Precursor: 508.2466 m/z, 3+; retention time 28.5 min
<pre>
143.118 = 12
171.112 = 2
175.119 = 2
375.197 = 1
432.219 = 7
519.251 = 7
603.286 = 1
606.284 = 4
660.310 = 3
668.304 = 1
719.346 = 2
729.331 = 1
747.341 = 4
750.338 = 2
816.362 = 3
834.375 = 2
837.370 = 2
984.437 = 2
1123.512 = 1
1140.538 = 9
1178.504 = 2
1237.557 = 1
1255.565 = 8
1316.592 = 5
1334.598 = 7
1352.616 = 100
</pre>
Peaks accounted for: 175.119: y1, 375.197: y3, 432.219: y4, 519.251: y5, 606.284: y6, 750.338: y8, 837.370: y9, 984.437: y10, 1140.538: y11, 1255.565: y12, 1352.616: y13, 171.112: b2, 1123.512: y11-NH3, 1237.557: y12-H2O, 1334.598: y13-H2O, 668.304: y13-NH3(2+), 143.118: a2, 603.286: int(PDRFS), 660.310: int(PDRFSG)
Rank 1: GIPDRFSGSSSGAER
Confidence: 99%
PTMs: none
Elemental formula: C62H99N21O24
Matched intensity: 90%
Cleavages seen: 11 of 14
Species: Homo sapiens
Neutral mass: 1521.718 Da

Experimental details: The sample analysed here came from Homo sapiens. Conditions of this sample: material: B lymphoblastoid cells (EBV-transformed), HLA-DQ8 immunopurified peptides; extract: anti-HLA-DQ immunoaffinity, acid elution. There was no protease digestion in this experiment. MS/MS acquired on Orbitrap Fusion.